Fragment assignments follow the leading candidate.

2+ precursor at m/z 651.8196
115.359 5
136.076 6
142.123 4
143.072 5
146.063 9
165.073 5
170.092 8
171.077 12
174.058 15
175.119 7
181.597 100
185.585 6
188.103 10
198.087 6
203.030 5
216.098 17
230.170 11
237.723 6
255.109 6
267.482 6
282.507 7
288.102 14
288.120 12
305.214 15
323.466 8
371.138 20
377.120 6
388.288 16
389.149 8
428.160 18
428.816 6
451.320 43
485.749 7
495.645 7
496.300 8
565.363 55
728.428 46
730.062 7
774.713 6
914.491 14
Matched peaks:
y1	451.320
y2	565.363
y3	728.428
y5	914.491
b1	174.058
b2	288.102
b3	389.149
b3-H2O	371.138
b4-H2O	428.160
a1	146.063
internal NT-CO	188.103
internal NT-H2O	198.087
internal NT	216.098
internal TGE	288.120
imm. Y	136.076
whole tag	305.214
Rank 1: [Acetyl]-MNTGEYNK[TMTpro]
Assignment confidence: high
Modifications: acetylation on the N-terminus and a TMTpro tag on K8 | Chemical formula: C49[13C]7H88N12[15N]2O19S | Mass error: +0.0 ppm | Cleavages seen: 6 of 7 | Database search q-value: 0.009 | Source protein: C-type lectin domain family 4 member G (Clec4g, Q8BNX1) | Protein's organism: Mus musculus | Stretches of unproven order: G4-E5

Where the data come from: The sample analysed here came from Mus musculus. Experimental condition: material: liver; mixed channels: liver from 8 mouse strains (129S1/SvImJ, A/J, C57BL/6J, CAST/EiJ, NOD/ShiLtJ, NZO/HlLtJ, PWK/PhJ, WSB/EiJ). The digest was prepared with trypsin. Spectra were recorded on Orbitrap Eclipse using HCD fragmentation.